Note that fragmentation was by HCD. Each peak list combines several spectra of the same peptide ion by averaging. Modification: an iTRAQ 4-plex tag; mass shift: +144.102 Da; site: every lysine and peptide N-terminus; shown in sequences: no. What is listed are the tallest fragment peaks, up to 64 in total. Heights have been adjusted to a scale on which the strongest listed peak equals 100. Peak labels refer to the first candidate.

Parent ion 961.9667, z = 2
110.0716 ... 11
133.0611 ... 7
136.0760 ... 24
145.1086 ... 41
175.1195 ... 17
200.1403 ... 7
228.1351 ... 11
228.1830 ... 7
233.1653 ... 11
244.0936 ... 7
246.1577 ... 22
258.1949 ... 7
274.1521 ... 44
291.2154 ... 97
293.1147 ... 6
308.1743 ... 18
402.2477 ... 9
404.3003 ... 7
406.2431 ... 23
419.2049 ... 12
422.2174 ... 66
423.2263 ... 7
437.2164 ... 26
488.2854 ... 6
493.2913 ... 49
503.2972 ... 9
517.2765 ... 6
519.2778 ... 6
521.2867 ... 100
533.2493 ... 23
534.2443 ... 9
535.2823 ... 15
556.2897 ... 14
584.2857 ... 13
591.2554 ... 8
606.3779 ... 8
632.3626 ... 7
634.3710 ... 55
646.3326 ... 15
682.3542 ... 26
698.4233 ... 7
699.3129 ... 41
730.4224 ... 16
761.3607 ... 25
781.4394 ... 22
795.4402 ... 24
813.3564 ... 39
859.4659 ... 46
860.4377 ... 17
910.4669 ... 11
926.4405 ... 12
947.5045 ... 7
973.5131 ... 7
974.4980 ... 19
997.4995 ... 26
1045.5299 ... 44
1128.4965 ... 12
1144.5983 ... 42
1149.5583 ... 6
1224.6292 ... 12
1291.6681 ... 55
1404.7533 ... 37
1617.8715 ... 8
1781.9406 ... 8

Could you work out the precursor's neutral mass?
By the relation M = (m/z − 1.00728) × 2, M is 1921.919 Da.

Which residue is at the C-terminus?
Lysine, written K.

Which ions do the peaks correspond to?
y1 291.22; y2 406.24; y3 535.28; y4 682.35; y5 795.44; y6 910.47; y7 997.50; y9 1224.63; b1 274.15; b2 437.22; b3 584.29; b4 699.31; b5 813.36; b6 926.44; b8 1128.50; y3-H2O 517.28; b2-H2O 419.20; a1 246.16; a3 556.29; Imm-Y 136.08; whole tag 145.11

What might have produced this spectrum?
EYFDNISDLFEDK
Chance of being right: 0.99

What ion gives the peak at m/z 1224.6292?
m/z 1224.6292: y9, the last 9 residues (NISDLFEDK), charge 1+.